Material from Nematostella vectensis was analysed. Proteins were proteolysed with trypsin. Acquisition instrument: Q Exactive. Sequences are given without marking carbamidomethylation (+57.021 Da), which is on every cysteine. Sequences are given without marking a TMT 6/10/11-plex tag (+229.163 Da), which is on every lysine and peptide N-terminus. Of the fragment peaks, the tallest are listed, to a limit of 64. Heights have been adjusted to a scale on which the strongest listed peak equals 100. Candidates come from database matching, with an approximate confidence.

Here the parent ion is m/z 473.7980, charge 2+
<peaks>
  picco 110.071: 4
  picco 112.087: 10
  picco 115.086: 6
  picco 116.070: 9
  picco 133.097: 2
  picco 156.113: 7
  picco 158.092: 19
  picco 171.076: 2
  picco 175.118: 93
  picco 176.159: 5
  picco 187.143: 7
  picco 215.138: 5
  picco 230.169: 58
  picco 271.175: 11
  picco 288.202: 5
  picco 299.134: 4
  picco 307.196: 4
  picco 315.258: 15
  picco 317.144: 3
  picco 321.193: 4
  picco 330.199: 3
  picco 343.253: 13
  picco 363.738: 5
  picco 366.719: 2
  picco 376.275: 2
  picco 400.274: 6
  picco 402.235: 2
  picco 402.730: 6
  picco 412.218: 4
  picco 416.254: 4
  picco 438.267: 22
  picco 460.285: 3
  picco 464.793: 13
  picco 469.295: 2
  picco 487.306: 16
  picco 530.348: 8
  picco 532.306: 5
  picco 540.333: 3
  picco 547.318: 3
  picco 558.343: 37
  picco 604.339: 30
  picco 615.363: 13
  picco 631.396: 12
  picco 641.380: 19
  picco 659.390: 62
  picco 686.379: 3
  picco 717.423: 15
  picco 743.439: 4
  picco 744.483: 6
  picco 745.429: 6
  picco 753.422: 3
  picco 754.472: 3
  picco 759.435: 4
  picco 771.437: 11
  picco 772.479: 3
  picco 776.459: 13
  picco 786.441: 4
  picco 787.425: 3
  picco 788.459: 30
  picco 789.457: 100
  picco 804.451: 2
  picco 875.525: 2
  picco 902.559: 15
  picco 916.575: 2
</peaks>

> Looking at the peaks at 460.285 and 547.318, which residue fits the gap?
A gap of 87.033 fits serine (S), residue mass 87.032.

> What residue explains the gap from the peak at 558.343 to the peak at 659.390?
The match is threonine (T): gap 101.047, residue mass 101.048.

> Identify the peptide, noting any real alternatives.
IGSATIR (confidence 99%)

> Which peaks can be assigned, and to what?
| m/z | ion |
|---|---|
| 175.12 | y1 |
| 288.20 | y2 |
| 460.29 | y4 |
| 547.32 | y5 |
| 604.34 | y6 |
| 343.25 | b1 |
| 400.27 | b2 |
| 487.31 | b3 |
| 558.34 | b4 |
| 659.39 | b5 |
| 772.48 | b6 |
| 158.09 | y1-NH3 |
| 271.18 | y2-NH3 |
| 469.30 | b3-H2O |
| 540.33 | b4-H2O |
| 641.38 | b5-H2O |
| 315.26 | a1 |
| 530.35 | a4 |
| 631.40 | a5 |
| 744.48 | a6 |
| 464.79 | precursor-H2O++ |
| 187.14 | internal TI-CO |
| 215.14 | internal TI |
| 317.14 | internal GSAT |
| 112.09 | imm(R-NH3) |
| 230.17 | cleaved tag |

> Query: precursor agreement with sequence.
The m/z should be 473.7978 in theory, so the error is +0.5 ppm.

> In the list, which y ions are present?
y1, y2, y4, y5 and y6.

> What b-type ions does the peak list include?
b1, b2, b3, b4, b5 and b6.

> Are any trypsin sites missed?
Zero.